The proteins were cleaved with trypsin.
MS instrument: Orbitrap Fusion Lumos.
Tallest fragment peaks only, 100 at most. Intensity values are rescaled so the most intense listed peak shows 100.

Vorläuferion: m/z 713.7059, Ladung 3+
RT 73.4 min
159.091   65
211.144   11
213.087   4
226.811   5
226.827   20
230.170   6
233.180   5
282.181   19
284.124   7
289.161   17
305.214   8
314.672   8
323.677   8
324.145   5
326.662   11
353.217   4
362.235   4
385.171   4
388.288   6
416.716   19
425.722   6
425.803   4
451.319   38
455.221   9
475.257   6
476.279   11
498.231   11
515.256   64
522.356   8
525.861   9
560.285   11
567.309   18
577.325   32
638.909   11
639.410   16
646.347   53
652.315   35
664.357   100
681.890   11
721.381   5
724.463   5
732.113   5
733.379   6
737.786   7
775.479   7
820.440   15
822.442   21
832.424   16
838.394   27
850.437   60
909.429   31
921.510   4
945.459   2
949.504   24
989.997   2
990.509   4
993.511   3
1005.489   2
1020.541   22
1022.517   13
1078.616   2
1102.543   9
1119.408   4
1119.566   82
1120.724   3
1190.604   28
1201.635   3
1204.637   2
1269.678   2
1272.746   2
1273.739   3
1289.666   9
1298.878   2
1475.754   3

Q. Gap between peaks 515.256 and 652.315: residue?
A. Taking the difference yields 137.059, in agreement with histidine (H), residue mass 137.059.

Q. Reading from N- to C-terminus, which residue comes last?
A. Arginine, written R.

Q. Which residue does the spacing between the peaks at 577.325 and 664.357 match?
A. gap=87.032; residue=serine (S); residue mass=87.032

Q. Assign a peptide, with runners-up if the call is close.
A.
- [TMTpro]-GNTSWVAPLAWHPENR (confidence 99%)

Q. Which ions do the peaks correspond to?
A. 159.09 -> imm. W, 211.14 -> internal-PL, 282.18 -> internal-APL, 289.16 -> y2, 305.21 -> whole tag, 324.15 -> internal-WH, 326.66 -> y5++, 353.22 -> internal-APLA, 362.24 -> b1, 455.22 -> y7++, 476.28 -> b2, 498.23 -> y4-NH3, 515.26 -> y4, 560.29 -> y9++, 577.33 -> b3, 646.35 -> b4-H2O, 652.32 -> y5, 664.36 -> b4, 822.44 -> a5, 832.42 -> y14++, 838.39 -> y6, 850.44 -> b5, 909.43 -> y7, 921.51 -> a6, 949.50 -> b6, 1005.49 -> y8-NH3, 1020.54 -> b7, 1022.52 -> y8, 1102.54 -> y9-NH3, 1119.57 -> y9, 1190.60 -> y10, 1289.67 -> y11, 1475.75 -> y12

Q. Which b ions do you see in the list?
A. b1, b2, b3, b4, b5, b6 and b7.